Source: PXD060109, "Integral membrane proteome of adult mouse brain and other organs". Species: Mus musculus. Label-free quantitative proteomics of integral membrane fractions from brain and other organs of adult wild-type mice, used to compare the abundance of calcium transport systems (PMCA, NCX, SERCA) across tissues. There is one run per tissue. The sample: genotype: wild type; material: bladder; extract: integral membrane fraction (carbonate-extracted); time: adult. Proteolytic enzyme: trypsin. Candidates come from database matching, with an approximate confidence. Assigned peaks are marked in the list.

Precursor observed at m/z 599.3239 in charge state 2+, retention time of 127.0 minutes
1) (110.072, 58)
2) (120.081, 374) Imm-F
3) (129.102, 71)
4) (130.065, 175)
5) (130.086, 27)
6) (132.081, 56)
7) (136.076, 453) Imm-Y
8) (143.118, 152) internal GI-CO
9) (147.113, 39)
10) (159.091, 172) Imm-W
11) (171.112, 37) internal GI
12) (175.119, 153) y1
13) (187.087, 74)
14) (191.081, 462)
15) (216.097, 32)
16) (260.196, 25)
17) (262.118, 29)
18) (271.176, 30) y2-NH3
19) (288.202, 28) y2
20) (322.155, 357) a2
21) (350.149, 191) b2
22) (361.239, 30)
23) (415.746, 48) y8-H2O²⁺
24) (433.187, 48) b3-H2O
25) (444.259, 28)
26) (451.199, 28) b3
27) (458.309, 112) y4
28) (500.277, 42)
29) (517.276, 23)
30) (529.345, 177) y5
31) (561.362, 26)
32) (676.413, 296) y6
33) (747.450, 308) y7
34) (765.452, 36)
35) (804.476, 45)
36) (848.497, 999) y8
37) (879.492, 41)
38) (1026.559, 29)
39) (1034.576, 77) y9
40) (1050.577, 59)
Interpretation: YWTAFAGILR
Estimated confidence: very strong, 99%
Not ruled out: none close
Formula: C59H84N14O13
Precursor error: -0.8 ppm
Backbone bonds with an ion: 8 of 9
Protein: Transmembrane protease serine 2 (Tmprss2, Q9JIQ8)
Location: 305-314
Organism: Mus musculus
Stretches of unproven order: G7-I8